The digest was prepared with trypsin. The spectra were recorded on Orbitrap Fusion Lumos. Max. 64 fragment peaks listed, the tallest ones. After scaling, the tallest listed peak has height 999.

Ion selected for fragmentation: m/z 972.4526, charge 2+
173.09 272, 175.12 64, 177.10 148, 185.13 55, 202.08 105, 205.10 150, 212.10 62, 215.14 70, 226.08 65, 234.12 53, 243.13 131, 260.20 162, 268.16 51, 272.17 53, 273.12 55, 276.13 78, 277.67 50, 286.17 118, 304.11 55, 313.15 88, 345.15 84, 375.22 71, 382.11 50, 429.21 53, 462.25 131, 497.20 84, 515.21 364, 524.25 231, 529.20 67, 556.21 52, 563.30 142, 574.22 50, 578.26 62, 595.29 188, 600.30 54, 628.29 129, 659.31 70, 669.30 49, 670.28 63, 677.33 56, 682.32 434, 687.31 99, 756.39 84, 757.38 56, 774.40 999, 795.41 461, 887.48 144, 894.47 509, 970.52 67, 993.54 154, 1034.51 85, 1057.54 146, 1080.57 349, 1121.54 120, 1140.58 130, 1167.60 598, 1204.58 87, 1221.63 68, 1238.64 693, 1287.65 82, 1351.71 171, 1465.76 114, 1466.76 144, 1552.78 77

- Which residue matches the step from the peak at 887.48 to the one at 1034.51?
  That is a gap of 147.03, so it matches methionine (M) with oxidation (residue mass 147.04).

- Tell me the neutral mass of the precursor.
  In daltons, 1942.891, from (m/z − 1.00728) × 2.

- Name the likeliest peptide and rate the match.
  TALENFM(+15.99)SM(+15.99)LPNTSDIK (prob. 99%)

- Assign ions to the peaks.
  * 774.40 = y7
* 515.21 = internal-PNTSD
* 173.09 = b2
* 260.20 = y2
* 1057.54 = y10-64
* 887.48 = y8
* 563.30 = y5
* 462.25 = y4
* 628.29 = internal-PNTSDI
* 1121.54 = y10
* 286.17 = b3
* 313.15 = internal-PNT
* 1204.58 = y11-64
* 1034.51 = y9
* 756.39 = y7-18
* 375.22 = y3
* 970.52 = y9-64
* 304.11 = internal-TSD
* 268.16 = b3-18
* 382.11 = internal-M(+15.99)SM(+15.99)

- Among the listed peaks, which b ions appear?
  b2 and b3.